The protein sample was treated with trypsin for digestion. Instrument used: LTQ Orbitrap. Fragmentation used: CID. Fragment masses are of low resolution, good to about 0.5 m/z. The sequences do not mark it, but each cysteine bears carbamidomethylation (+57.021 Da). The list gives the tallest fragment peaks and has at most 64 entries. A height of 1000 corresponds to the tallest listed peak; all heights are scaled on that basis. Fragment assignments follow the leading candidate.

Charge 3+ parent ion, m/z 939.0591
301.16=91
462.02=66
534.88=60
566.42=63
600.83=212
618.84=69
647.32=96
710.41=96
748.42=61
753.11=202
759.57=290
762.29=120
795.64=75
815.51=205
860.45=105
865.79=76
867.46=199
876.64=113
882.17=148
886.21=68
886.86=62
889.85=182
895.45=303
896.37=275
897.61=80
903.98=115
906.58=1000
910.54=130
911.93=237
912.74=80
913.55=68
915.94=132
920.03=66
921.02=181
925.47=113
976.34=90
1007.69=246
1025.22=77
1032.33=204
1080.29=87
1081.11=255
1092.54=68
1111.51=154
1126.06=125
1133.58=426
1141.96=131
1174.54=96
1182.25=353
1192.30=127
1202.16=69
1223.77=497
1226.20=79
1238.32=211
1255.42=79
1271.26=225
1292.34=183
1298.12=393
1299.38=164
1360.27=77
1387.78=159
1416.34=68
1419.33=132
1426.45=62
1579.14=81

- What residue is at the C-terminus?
  Arginine, written R.

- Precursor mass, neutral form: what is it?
  In daltons, 2814.155, from (m/z − 1.00728) × 3.

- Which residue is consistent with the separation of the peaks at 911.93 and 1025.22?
  For a gap of 113.29, the match is leucine or isoleucine (L/I), with residue mass 113.08.

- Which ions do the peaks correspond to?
  y6 = 911.93 | y7 +I = 1025.22 | y10 +GPL = 1292.34 | y12^2 +PQ = 759.57 | y20^2 = 1271.26 | b10 = 1298.12 | b12^2 +PQ = 762.29 | b15^2 +GPL = 895.45 | b17^2 +IC = 1032.33 | b19^2 +WL = 1182.25 | b10-98^2 = 600.83 | b12-18^2 = 753.11 | b15-18^2 = 886.86 | b20-98^2 = 1223.77 | y12-98^2 or y11^2 = 710.41 | precursor-98^3 = 906.58 | y6 13C = 912.74

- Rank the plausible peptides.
    HHCPQS(+79.97)PVCDPQGPLICWLT(+79.97)PR: 99%